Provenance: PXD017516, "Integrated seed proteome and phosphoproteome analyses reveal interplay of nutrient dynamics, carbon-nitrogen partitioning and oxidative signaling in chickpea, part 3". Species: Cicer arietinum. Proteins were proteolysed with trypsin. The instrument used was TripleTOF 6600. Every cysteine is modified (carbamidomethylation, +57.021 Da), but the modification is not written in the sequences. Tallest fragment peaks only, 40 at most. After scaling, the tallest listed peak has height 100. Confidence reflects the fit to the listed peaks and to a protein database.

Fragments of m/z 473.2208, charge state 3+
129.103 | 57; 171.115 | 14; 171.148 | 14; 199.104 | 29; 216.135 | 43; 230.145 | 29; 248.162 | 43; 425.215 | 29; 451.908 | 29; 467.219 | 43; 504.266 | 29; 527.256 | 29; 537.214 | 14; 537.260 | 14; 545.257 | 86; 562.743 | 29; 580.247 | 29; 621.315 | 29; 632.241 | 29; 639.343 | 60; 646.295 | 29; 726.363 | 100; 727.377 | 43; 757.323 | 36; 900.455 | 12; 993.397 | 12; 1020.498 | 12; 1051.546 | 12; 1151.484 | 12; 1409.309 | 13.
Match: SKEEAM[Oxidation]SDYITK
Estimated probability: 90%
Lower-ranked matches: -
Modifications: oxidation on M6
Molecular formula: C59H96N14O24S
Calculated mass: 1416.6443 Da
Error: -2.6 ppm
Explained intensity: 57%
Backbone bonds with an ion: 5 of 11
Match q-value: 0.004
Source protein: Acyl-CoA-binding protein isoform X1 (LOC101506265, A0A1S3EI03)
Location: 81-92
Organism: Cicer arietinum
Stretches of unproven order: S1-K2, E3-A5, D8-I10, T11-K12
Peak annotations: 129.103 -> y1-H2O, 199.104 -> b2-NH3, 216.135 -> b2, 230.145 -> y2-H2O, 248.162 -> y2, 467.219 -> precursor-H2O+++, 527.256 -> b5-H2O, 545.257 -> b5, 621.315 -> y5-H2O, 639.343 -> y5, 726.363 -> y6